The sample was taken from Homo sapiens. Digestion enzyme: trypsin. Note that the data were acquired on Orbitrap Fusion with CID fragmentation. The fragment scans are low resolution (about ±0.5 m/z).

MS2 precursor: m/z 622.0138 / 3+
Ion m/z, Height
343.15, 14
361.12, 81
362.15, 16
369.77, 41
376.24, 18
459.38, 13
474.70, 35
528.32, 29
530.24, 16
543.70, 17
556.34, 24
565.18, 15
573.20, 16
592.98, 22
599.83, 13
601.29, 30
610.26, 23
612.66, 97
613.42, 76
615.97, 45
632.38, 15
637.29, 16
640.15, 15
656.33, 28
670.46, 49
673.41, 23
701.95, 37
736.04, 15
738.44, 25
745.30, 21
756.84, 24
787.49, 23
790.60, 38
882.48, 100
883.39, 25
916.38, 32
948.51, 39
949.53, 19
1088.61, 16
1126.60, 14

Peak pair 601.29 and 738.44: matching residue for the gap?
The separation is 137.15, consistent with histidine (H) at residue mass 137.06.

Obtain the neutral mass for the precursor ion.
It is 1863.020 Da, since (m/z − 1.00728) × 3 gives that value.

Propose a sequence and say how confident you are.
[+229.1629]-NLAQMEPLHAEILR
Est. probability: 0.99

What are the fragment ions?
y6^2 369.77
y8^2 474.70
b3 528.32
y4 530.24
y5 601.29
p-18^3 615.97
b9^2 632.38
b4 656.33
y6 738.44
b5 787.49
b6 916.38
y8 948.51
y8 isotope 949.53
b8 1126.60

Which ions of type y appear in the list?
y4, y5, y6 and y8.

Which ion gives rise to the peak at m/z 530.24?
What appears at m/z 530.24 is y4, namely the last 4 residues (EILR), charge 1+.